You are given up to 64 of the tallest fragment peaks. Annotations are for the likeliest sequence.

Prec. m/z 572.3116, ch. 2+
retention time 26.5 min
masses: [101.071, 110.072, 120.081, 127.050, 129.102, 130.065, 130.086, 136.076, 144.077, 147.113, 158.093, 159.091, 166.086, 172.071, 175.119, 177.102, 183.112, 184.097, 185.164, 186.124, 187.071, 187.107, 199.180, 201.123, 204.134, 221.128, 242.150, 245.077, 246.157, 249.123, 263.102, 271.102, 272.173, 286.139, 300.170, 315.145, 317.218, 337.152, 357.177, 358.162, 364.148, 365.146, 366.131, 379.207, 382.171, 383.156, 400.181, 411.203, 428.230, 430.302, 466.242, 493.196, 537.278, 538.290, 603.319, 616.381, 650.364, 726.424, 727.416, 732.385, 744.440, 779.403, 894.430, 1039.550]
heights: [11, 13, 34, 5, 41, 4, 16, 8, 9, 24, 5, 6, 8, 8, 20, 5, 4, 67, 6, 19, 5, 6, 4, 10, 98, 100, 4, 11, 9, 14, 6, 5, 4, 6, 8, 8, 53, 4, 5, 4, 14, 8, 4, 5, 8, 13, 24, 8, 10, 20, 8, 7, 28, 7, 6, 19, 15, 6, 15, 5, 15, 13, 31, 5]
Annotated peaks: 147.113 = y1 +K; 204.134 = y2 +G; 317.218 = y3 +L; 430.302 = y4 +L; 616.381 = y5 +W; 744.440 = y6 +Q; 172.071 = b2 +NG; 400.181 = b3 +K(succ); 129.102 = y1-H2O; 130.086 = y1-NH3; 186.124 = y2-H2O; 187.107 = y2-NH3; 727.416 = y6-NH3; 382.171 = b3-H2O; 383.156 = b3-NH3; 144.077 = a2; 428.230 = int(QWL); 101.071 = immonium Q; 159.091 = immonium W
Candidate: NGK(succ)QWLLGK
P(correct): 99%
Could also be: none close
Mods: succinylation on K3; Molecular formula: C52H82N14O15; Calculated monoisotopic mass: 1142.6084 Da; Explained intensity: 42%; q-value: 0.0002; From protein: Oxaloacetate tautomerase Fahd2a, mitochondrial (Fahd2a, Q3TC72); Residues: 200-208; Taxon: Mus musculus; Neutral mass: 1142.609 Da; Residues the ladder does not order: N1-G2
Another precursor seems to contribute: TFDEIASGFR [z=2] - 175.119 = y1; 249.123 = b2; 364.148 = b3; 379.207 = y3; 466.242 = y4; 493.196 = b4; 537.278 = y5; 650.364 = y6; 779.403 = y7; 894.430 = y8

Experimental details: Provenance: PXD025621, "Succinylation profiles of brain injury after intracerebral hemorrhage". organism=Mus musculus. Brain tissue lysed in urea buffer with nicotinamide and trichostatin A, trypsin-digested, succinyllysine peptides enriched with antibody beads, C18 ZipTip desalting; EASY-nLC 1200 reverse-phase gradient, Q Exactive HF(-X) data-dependent HCD, label-free quantification. Sample details: strain: C57BL/6; material: brain tissue; treatment: sham (saline injection); time: 3 days after surgery; extract: succinyllysine-enriched peptides. Digestion of the proteins employed trypsin. Instrument = Q Exactive HF; fragmentation = HCD.